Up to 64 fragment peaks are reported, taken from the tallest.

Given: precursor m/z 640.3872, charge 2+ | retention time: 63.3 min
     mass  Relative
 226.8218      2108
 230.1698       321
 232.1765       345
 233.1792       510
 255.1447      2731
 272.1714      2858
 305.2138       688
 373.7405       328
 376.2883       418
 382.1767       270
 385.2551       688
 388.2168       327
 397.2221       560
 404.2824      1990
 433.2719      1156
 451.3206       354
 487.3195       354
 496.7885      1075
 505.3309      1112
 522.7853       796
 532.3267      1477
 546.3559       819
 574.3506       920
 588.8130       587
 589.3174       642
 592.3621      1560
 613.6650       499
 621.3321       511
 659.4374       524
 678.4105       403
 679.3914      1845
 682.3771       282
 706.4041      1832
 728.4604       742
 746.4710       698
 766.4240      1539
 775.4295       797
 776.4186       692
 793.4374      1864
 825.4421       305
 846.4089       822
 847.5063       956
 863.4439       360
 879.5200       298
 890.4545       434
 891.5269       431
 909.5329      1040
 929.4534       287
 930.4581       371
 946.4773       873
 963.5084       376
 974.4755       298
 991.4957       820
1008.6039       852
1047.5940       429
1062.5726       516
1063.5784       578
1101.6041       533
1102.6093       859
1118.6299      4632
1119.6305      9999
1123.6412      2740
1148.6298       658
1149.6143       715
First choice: [TMTpro]-QIISYVPR (0.99)
Modifications: a TMTpro tag on the N-terminus; Calculated mass: 1278.7621 Da; Matched intensity: 21%; Observed mass: 1278.760 Da
Ion assignments:
255.1447 y2-NH3
272.1714 y2
305.2138 intact tag
433.2719 b1
546.3559 b2
621.3321 y5
659.4374 b3
728.4604 b4-H2O
746.4710 b4
847.5063 y7
891.5269 b5-H2O
909.5329 b5
1008.6039 b6

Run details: Cleavage enzyme: trypsin. The instrument used was Orbitrap Fusion Lumos.